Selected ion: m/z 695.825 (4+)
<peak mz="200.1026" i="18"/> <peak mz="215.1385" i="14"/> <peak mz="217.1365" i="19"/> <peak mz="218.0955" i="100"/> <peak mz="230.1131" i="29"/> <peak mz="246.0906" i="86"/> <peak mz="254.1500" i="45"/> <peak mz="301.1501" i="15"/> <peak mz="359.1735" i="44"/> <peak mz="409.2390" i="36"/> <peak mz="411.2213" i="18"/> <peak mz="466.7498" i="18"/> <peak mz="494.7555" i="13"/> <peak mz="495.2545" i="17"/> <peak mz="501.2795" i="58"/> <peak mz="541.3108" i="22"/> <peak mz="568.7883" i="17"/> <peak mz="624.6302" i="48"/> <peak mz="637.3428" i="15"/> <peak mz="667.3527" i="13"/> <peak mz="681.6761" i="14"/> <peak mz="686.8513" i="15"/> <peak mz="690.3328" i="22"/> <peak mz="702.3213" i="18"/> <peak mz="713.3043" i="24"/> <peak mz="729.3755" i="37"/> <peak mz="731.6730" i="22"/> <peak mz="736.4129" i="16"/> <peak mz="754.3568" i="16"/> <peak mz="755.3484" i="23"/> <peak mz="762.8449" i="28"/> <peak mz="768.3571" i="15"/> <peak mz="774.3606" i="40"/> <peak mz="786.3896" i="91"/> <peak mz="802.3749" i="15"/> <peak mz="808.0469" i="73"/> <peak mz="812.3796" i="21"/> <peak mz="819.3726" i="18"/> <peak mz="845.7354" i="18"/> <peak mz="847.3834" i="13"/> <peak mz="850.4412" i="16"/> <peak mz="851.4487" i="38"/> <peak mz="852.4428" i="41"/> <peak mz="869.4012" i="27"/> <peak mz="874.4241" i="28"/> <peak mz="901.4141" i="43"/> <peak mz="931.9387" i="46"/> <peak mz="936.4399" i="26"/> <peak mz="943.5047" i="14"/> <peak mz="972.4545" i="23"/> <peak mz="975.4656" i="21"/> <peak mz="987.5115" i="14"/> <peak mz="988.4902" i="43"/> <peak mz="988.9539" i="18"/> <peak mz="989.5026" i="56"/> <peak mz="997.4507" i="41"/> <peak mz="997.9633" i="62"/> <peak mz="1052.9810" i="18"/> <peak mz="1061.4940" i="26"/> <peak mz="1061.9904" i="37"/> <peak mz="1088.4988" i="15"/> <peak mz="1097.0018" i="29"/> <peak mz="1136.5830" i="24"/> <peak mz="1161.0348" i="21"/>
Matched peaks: 218.0955 is a2; 786.3896 is y7; 246.0906 is b2; 501.2795 is y4; 931.9387 is y18++; 359.1735 is b3; 901.4141 is y8; 997.4507 is y19++; 1061.9904 is y20++ M+1; 729.3755 is y6; 1097.0018 is y21++; 230.1131 is internal-TGA; 1061.4940 is y20++; 972.4545 is y9; 1161.0348 is y23++; 200.1026 is internal-GAA; 988.9539 is y19-NH3++; 1052.9810 is y20-NH3++; 301.1501 is internal-TGAA; 1088.4988 is y21-NH3++
Candidates, best first:
* NMITGAAQMDGAILVVNAADGPMPQTR, carrying a calcium ion in place of two protons (+37.947 Da) at an undetermined site - tentative
Measured neutral mass: 2779.271 Da

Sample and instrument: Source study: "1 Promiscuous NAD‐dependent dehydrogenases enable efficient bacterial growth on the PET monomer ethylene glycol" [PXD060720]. The sample originates from Paracoccus denitrificans SD1. Experimental condition: material: cells. Digestion enzyme: trypsin. Spectra were acquired by HCD fragmentation; the instrument was Orbitrap Exploris 480.